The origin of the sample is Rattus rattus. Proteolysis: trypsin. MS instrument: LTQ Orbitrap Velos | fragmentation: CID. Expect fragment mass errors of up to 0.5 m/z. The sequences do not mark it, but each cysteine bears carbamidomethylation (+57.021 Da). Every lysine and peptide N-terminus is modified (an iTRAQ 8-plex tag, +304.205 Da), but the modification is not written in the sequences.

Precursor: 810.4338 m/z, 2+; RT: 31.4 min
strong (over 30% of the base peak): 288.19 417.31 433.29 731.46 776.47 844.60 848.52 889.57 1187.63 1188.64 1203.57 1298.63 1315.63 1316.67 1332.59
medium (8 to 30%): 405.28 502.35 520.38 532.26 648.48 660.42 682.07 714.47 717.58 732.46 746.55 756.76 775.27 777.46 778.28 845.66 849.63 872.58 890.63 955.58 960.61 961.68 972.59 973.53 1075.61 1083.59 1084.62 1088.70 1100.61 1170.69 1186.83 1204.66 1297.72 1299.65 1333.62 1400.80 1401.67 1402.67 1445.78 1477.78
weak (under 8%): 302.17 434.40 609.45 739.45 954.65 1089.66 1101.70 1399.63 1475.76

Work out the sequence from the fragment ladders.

Precursor at m/z 810.4338 and 2+, hence neutral mass 1618.853 Da.

The y series is read from the C-terminus and starts from water plus a proton (19.018):
y2 288.19: +269.17 = a gap that fits L/I + R (order open)
y3 417.31: +129.12 = E
y4 532.26: +114.95 = D
y5 660.42: +128.16 = Q
y6 731.46: +71.04 = A
y7 844.60: +113.14 = L/I
y8 972.59: +127.99 = Q
y9 1100.61: +128.02 = Q
y10 1187.63: +87.02 = S
Between the last y ion and the whole peptide (MH+): 432.23 = Q with the terminal +304.21

b-ion series, N-terminus onward, starting at 1.007 (a proton):
b1 433.29: +432.28 = Q with the terminal +304.21
b2 520.38: +87.09 = S
b3 648.48: +128.10 = Q
b4 776.47: +127.99 = Q
b5 889.57: +113.10 = L/I
b6 960.61: +71.04 = A
b7 1088.70: +128.09 = Q
b8 1203.57: +114.87 = D
b9 1332.59: +129.02 = E
b10 1445.78: +113.19 = L/I
MH+ less water exceeds the last b ion by 156.07, corresponding to R

Assigned peptide QSQQIAQDELR, theoretical mass 1618.858 Da. The steps do not tell L from I, so the letters chosen there are not shown by the ladders.

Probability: 0.99
Fragment annotation: 288.19 is y2, 417.31 is y3, 532.26 is y4, 660.42 is y5, 731.46 is y6, 844.60 is y7, 972.59 is y8, 1100.61 is y9, 1187.63 is y10, 433.29 is b1, 520.38 is b2, 648.48 is b3, 776.47 is b4, 889.57 is b5, 960.61 is b6, 1088.70 is b7, 1203.57 is b8, 1332.59 is b9, 1445.78 is b10, 954.65 is y8-H2O, 955.58 is y8-NH3, 1083.59 is y9-NH3, 1170.69 is y10-NH3, 502.35 is b2-H2O, 872.58 is b5-NH3, 405.28 is a1, 434.40 is b1 13C, 732.46 is y6 13C, 777.46 is b4 13C, 845.66 is y7 13C, 890.63 is b5 13C, 961.68 is b6 13C, 973.53 is y8 13C, 1084.62 is y9-NH3 13C, 1089.66 is b7 13C, 1101.70 is y9 13C, 1188.64 is y10 13C, 1204.66 is b8 13C, 1333.62 is b9 13C